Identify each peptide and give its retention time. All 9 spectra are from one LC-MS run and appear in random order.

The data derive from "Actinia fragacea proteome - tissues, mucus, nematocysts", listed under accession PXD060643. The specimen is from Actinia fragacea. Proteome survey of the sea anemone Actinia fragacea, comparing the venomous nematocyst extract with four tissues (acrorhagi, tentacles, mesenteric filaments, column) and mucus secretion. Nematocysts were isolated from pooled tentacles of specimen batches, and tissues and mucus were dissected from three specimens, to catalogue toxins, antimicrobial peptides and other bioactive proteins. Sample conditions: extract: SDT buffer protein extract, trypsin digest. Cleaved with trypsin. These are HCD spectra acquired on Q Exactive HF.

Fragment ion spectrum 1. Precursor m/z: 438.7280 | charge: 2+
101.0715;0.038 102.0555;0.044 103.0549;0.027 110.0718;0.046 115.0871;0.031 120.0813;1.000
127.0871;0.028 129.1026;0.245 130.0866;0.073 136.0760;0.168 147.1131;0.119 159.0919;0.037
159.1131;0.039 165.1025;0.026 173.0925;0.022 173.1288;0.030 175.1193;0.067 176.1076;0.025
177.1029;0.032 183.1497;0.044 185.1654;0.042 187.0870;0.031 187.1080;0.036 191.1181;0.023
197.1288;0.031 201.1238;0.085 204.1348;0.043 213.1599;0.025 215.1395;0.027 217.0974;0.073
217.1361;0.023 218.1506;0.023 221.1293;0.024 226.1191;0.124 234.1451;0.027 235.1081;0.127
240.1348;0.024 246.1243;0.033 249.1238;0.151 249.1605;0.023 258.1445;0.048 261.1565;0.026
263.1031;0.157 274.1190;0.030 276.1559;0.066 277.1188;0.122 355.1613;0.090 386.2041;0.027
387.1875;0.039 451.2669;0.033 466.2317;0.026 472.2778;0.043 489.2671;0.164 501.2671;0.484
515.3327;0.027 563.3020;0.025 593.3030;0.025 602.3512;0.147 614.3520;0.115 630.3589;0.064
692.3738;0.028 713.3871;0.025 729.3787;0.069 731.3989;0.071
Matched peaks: y1 +K at 147.1131 | y2 +E at 276.1559 | y4 +PQ at 501.2671 | y5 +I at 614.3520 | y6 +D at 729.3787 | b2 +FD at 263.1031 | y1-H2O at 129.1026 | y1-NH3 at 130.0866 | y2-H2O at 258.1445 | y3-H2O at 386.2041 | y3-NH3 at 387.1875 | a2 at 235.1081 | int PQ at 226.1191 | int PQE at 355.1613 | imm Q at 101.0715 | imm E at 102.0555 | imm F at 120.0813
Proposed peptide: FDIPQEK (prob. 0.98)
Retention time: 29.5 min

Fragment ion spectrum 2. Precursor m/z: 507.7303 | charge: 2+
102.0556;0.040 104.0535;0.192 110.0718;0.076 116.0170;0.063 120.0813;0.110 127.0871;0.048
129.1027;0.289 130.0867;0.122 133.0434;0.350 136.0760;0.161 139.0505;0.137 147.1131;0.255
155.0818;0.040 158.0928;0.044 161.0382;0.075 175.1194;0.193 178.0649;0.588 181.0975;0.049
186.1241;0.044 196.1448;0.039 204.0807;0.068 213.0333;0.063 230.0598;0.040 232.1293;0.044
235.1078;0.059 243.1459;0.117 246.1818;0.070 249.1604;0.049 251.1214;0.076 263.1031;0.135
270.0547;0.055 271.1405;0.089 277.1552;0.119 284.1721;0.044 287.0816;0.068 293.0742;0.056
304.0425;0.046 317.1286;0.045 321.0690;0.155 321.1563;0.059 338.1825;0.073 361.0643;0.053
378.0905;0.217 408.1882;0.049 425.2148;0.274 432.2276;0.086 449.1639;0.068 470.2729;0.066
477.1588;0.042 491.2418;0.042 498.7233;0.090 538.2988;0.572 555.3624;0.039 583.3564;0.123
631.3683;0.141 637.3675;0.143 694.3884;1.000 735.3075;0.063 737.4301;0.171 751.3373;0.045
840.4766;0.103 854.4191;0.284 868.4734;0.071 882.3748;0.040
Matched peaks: y1 +R at 175.1194 | y2 +Y at 338.1825 | y3 +S at 425.2148 | y4 +L at 538.2988 | y5 +V at 637.3675 | y6 +G at 694.3884 | y7 +C[Carbamidomethyl] at 854.4191 | b2 +C[Carbamidomethyl]C[Carbamidomethyl] at 321.0690 | b3 +G at 378.0905 | b4 +V at 477.1588 | y1-NH3 at 158.0928 | y2-NH3 at 321.1563 | y3-NH3 at 408.1882 | a1 at 133.0434 | a2 at 293.0742 | a4 at 449.1639 | parent-H2O++ at 498.7233 | int C[Carbamidomethyl]GV at 317.1286 | imm Y at 136.0760
Proposed peptide: C[Carbamidomethyl]C[Carbamidomethyl]GVLSYR (prob. 0.99)
Retention time: 25.2 min

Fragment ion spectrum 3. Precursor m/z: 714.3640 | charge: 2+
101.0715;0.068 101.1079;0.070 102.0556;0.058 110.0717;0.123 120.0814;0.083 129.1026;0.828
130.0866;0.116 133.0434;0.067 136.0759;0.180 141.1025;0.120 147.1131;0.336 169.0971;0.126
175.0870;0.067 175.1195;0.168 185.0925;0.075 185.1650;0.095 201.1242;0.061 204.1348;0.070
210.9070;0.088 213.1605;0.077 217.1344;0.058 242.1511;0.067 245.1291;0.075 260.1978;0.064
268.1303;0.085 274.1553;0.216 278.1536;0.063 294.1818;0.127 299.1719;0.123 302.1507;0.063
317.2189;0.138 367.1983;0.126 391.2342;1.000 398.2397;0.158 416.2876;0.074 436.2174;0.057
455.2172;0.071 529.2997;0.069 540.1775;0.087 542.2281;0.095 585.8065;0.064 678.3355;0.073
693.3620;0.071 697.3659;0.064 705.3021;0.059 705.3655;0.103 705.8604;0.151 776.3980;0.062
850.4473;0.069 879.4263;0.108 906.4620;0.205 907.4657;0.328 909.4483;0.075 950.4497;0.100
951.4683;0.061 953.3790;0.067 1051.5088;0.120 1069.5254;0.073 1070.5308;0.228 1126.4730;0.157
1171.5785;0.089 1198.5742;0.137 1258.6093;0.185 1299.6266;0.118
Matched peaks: y1 +K at 147.1131 | y2 +L at 260.1978 | y6 at 693.3620 | y8 +AD at 879.4263 | y10 +TA at 1051.5088 | y11 +F at 1198.5742 | y12 +T at 1299.6266 | y1-H2O at 129.1026 | y1-NH3 at 130.0866 | a1 at 101.1079 | parent-H2O++ at 705.3655 | imm F at 120.0814
Proposed peptide: KTFTAADMNTSLK (prob. 0.99)
Retention time: 27.2 min

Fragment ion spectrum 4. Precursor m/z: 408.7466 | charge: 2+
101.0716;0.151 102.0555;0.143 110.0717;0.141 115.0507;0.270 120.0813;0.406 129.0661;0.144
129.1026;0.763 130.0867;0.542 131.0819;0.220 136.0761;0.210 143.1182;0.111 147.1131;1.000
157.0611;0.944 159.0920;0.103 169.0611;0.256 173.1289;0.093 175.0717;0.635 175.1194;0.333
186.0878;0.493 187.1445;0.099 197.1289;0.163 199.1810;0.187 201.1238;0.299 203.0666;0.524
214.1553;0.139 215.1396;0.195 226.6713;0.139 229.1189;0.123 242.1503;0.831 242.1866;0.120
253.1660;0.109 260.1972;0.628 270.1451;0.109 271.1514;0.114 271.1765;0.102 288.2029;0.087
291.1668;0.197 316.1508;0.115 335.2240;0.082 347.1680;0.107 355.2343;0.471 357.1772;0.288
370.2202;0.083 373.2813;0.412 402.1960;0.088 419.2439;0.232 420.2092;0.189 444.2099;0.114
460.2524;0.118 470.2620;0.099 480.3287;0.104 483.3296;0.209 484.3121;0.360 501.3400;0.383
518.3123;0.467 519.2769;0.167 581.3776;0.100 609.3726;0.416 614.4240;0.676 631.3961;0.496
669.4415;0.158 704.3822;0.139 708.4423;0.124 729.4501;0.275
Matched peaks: y1 +K at 147.1131 | y2 +L at 260.1972 | y3 +I at 373.2813 | y4 +Q at 501.3400 | y5 +I at 614.4240 | y6 +D at 729.4501 | b2 +SD at 203.0666 | b3 +I at 316.1508 | b4 +Q at 444.2099 | y1-H2O at 129.1026 | y1-NH3 at 130.0867 | y2-H2O at 242.1866 | y4-H2O at 483.3296 | y4-NH3 at 484.3121 | a2 at 175.0717 | int IQI at 355.2343 | int DIQ at 357.1772 | int DIQI at 470.2620 | imm Q at 101.0716
Proposed peptide: SDIQILK (prob. 0.99)
Retention time: 29.8 min

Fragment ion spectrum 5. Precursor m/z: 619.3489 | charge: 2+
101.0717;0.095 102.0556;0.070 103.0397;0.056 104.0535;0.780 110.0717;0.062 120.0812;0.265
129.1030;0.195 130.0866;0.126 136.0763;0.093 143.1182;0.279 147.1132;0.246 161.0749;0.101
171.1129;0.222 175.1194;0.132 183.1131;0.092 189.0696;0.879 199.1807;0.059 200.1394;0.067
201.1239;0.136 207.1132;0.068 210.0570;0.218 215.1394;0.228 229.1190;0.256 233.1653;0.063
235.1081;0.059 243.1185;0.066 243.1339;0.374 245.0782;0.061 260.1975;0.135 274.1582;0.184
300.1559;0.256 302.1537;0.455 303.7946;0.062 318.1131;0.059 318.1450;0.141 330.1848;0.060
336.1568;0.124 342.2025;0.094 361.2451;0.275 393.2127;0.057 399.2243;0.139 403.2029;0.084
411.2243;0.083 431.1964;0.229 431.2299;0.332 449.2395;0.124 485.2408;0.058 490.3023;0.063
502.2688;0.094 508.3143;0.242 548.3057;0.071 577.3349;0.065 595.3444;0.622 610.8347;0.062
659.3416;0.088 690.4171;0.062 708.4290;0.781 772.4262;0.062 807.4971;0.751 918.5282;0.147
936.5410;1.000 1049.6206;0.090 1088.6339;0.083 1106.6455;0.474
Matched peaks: y1 +K at 147.1132 | y2 +I at 260.1975 | y3 +T at 361.2451 | y4 +F at 508.3143 | y5 +S at 595.3444 | y6 +L at 708.4290 | y7 +V at 807.4971 | y8 +E at 936.5410 | y9 +I at 1049.6206 | y10 +G at 1106.6455 | b2 +MG at 189.0696 | b3 +I at 302.1537 | b4 +E at 431.1964 | y1-H2O at 129.1030 | y1-NH3 at 130.0866 | y4-H2O at 490.3023 | y5-H2O at 577.3349 | y6-H2O at 690.4171 | y8-H2O at 918.5282 | y10-H2O at 1088.6339 | a2 at 161.0749 | a3 at 274.1582 | a4 at 403.2029 | parent-NH3++ at 610.8347 | int GI-CO at 143.1182 | int GI at 171.1129 | int LS-H2O at 183.1131 | int LS at 201.1239 | int SF-CO at 207.1132 | int TI at 215.1394 | int EV at 229.1190 | int SF at 235.1081 | int IE at 243.1339 | int GIE at 300.1559 | int SFT-H2O at 318.1450 | int SFT at 336.1568 | int IEV at 342.2025 | int GIEV at 399.2243 | int LSFT at 449.2395 | imm E at 102.0556 | imm M at 104.0535 | imm F at 120.0812
Proposed peptide: MGIEVLSFTIK (prob. 0.99)
Retention time: 71.2 min

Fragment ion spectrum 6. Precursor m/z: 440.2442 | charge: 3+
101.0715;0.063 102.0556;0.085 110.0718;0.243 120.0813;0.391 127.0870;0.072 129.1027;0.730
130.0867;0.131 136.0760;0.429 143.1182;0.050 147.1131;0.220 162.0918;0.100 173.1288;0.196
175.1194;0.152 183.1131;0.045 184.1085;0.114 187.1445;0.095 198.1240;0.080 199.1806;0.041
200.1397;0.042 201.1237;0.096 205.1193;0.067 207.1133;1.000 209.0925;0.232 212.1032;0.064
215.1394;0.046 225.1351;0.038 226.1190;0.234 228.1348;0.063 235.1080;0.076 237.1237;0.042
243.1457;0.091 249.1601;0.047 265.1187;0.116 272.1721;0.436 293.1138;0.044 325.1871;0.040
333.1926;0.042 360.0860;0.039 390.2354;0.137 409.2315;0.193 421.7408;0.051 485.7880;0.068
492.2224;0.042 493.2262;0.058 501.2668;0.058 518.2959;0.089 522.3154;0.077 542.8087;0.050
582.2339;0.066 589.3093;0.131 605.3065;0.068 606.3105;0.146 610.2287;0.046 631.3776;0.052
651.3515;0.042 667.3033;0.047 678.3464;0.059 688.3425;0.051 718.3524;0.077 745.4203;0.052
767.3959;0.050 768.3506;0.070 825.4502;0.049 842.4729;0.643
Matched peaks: y1 +K at 147.1131 | y4 +SGV at 390.2354 | y5 +Q at 518.2959 | y6 +I at 631.3776 | y7 +N at 745.4203 | y8 +P at 842.4729 | y8++ at 421.7408 | y9++ +K at 485.7880 | y10++ +N at 542.8087 | b2 +SF at 235.1080 | b6 at 688.3425 | y1-H2O at 129.1027 | y1-NH3 at 130.0867 | y5-NH3 at 501.2668 | y8-NH3 at 825.4502 | a2 at 207.1133 | int PNI at 325.1871 | imm Q at 101.0715 | imm F at 120.0813
Proposed peptide: SFNKPNIQSGVK (prob. 0.99)
Retention time: 18.9 min

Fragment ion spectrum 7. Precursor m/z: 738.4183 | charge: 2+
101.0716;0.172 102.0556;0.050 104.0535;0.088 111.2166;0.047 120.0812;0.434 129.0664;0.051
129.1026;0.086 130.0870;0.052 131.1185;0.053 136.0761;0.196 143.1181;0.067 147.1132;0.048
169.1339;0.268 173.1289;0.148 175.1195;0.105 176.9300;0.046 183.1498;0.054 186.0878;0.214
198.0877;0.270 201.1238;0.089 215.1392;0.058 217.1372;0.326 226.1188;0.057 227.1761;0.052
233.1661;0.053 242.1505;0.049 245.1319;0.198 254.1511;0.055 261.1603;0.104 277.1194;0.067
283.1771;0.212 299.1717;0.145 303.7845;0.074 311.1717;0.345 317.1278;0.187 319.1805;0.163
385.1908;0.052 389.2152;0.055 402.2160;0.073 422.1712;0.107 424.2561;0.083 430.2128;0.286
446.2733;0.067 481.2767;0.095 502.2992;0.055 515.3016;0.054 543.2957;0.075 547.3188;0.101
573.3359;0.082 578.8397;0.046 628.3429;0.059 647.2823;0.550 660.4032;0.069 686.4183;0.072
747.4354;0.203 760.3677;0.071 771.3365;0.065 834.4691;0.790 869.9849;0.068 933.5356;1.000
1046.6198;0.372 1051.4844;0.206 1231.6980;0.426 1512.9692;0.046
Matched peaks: y1 +R at 175.1195 | y4 +ASL at 446.2733 | y5 +T at 547.3188 | y6 +I at 660.4032 | y7 +S at 747.4354 | y8 +S at 834.4691 | y9 +V at 933.5356 | y10 +I at 1046.6198 | y12 +GQ at 1231.6980 | b2 +LM at 245.1319 | b4 +GQ at 430.2128 | b5 +I at 543.2957 | y10-NH3++ at 515.3016 | y11-H2O++ at 578.8397 | a2 at 217.1372 | a4 at 402.2160 | int SI-CO at 173.1289 | int GQ at 186.0878 | int SI at 201.1238 | int IT at 215.1392 | int QI at 242.1505 | int GQI at 299.1717 | int MGQ at 317.1278 | imm Q at 101.0716 | imm M at 104.0535
Proposed peptide: LMGQIVSSITASLR (prob. 0.99)
Retention time: 70.5 min

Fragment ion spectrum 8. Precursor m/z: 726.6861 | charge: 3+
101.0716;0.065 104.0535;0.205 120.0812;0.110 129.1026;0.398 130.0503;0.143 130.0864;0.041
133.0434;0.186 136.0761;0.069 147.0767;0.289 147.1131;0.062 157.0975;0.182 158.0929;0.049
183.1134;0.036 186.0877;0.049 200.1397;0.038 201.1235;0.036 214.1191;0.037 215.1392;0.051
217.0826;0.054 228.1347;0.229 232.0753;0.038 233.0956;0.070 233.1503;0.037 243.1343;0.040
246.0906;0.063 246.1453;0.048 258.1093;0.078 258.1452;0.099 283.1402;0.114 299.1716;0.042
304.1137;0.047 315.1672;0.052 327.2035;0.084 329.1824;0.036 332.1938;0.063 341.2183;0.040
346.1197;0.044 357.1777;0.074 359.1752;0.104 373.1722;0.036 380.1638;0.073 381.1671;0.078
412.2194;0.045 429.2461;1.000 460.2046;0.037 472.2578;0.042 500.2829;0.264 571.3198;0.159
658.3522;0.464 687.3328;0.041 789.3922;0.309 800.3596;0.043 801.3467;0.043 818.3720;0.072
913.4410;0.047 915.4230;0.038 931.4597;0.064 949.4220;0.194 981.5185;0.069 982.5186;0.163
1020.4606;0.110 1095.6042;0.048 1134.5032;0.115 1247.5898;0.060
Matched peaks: y1 +K at 147.1131 | y3 +GQ at 332.1938 | y4 +P at 429.2461 | y5 +A at 500.2829 | y6 +A at 571.3198 | y7 +S at 658.3522 | y8 +M at 789.3922 | y9 +C[Carbamidomethyl] at 949.4220 | y10 +A at 1020.4606 | y11 +N at 1134.5032 | y12 +L at 1247.5898 | b2 +GV at 157.0975 | b3 +T at 258.1452 | b4 +D at 373.1722 | b5 +S at 460.2046 | b7 +IN at 687.3328 | b8 +M at 818.3720 | b9 +L at 931.4597 | y1-NH3 at 130.0864 | y3-NH3 at 315.1672 | y4-NH3 at 412.2194 | b8-H2O at 800.3596 | b8-NH3 at 801.3467 | b9-H2O at 913.4410 | a2 at 129.1026 | int NA-CO at 158.0929 | int VT-H2O at 183.1134 | int NA at 186.0877 | int IN-CO at 200.1397 | int VT at 201.1235 | int TD at 217.0826 | int IN at 228.1347 | int AC[Carbamidomethyl] at 232.0753 | int NM at 246.0906 | int PGQ at 283.1402 | int LNA at 299.1716 | int TDS at 304.1137 | int LLN at 341.2183 | int NAC[Carbamidomethyl] at 346.1197 | int INM at 359.1752 | int INML at 472.2578 | imm Q at 101.0716 | imm M at 104.0535 | imm C(cam) at 133.0434
Proposed peptide: GVTDSINMLLNAC[Carbamidomethyl]MSAAPGQK (prob. 0.99)
Retention time: 74.6 min

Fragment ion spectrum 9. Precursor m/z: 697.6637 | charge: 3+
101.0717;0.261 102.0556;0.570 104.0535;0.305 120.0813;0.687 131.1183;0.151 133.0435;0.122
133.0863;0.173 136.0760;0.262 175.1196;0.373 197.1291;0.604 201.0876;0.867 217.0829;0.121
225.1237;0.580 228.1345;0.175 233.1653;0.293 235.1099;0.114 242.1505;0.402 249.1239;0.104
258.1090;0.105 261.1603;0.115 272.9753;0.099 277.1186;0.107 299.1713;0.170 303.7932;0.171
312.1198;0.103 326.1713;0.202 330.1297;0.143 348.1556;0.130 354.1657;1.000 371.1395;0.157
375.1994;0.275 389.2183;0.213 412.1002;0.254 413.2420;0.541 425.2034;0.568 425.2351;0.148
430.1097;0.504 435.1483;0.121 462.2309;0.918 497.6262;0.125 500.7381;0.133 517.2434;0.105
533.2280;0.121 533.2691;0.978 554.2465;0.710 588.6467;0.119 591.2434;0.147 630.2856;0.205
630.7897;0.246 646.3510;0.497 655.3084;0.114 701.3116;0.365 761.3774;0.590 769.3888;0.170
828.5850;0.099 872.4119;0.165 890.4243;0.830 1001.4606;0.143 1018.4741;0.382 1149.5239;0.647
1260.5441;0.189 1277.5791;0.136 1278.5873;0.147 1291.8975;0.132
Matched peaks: y1 +R at 175.1196 | y3 +AE at 375.1994 | y4 +S at 462.2309 | y5 +A at 533.2691 | y6 +L at 646.3510 | y7 +D at 761.3774 | y8 +E at 890.4243 | y9 +Q at 1018.4741 | y10 +M at 1149.5239 | y11 +Q at 1277.5791 | b2 +[Gln->pyro-Glu]-QL at 225.1237 | b3 +E at 354.1657 | b4 +A at 425.2034 | b5 +E at 554.2465 | b6 +F at 701.3116 | y8-H2O at 872.4119 | y9-NH3 at 1001.4606 | y9-H2O++ at 500.7381 | y11-NH3 at 1260.5441 | y11-H2O++ at 630.2856 | a2 at 197.1291 | a3 at 326.1713 | int EA at 201.0876 | int FL-CO at 233.1653 | int LQ at 242.1505 | int EF-CO at 249.1239 | int QE at 258.1090 | int FL at 261.1603 | int EF at 277.1186 | int EAE-H2O at 312.1198 | int EAE at 330.1297 | int AEF at 348.1556 | int FLQ at 389.2183 | imm Q at 101.0717 | imm E at 102.0556 | imm M at 104.0535 | imm F at 120.0813 | y11-H2O++ iso1 at 630.7897 | y11 iso1 at 1278.5873
Proposed peptide: [Gln->pyro-Glu]-QLEAEFLQMQEDLASAER (prob. 0.99)
Retention time: 77.5 min